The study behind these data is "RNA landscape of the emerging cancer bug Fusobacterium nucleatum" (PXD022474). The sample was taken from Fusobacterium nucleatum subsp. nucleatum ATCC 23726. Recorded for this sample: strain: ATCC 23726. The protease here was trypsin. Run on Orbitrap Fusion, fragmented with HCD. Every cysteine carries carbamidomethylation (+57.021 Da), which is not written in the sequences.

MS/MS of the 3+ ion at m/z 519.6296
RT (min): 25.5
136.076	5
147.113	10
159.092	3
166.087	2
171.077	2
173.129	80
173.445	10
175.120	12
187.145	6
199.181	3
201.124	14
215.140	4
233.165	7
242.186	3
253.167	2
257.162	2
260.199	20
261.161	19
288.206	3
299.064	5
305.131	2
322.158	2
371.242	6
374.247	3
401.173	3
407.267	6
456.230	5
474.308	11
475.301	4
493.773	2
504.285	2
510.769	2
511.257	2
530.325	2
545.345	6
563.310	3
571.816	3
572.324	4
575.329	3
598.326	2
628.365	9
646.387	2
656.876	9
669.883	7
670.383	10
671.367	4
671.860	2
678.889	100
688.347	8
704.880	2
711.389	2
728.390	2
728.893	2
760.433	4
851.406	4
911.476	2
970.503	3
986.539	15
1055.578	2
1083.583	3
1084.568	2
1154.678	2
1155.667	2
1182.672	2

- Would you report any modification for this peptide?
  No, none.

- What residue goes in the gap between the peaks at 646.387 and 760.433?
  It works out to 114.046, which fits asparagine (N) (residue mass 114.043).

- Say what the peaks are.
  y1 at 175.12 | y4 at 474.31 | y5 at 545.35 | y6 at 646.39 | y7 at 760.43 | y9 at 986.54 | y9++ at 493.77 | y10++ at 571.82 | y11++ at 628.37 | y12++ at 678.89 | b2 at 201.12 | b10 at 1083.58 | y2-NH3 at 257.16 | y10-NH3++ at 563.31 | y12-H2O++ at 669.88 | y12-NH3++ at 670.38 | a2 at 173.13 | internal-IT-CO at 187.15 | internal-IT at 215.14 | internal-TLR at 371.24

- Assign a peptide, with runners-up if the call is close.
  SITLRPENTASLVR, probability 99%

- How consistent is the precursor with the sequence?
  A theoretical m/z of 519.6300 puts the error at -0.8 ppm.

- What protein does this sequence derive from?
  Histidine--tRNA ligase (hisS, Q8RGJ5), residues 76 to 89.

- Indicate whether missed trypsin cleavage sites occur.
  There are none.

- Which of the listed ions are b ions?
  b2 and b10.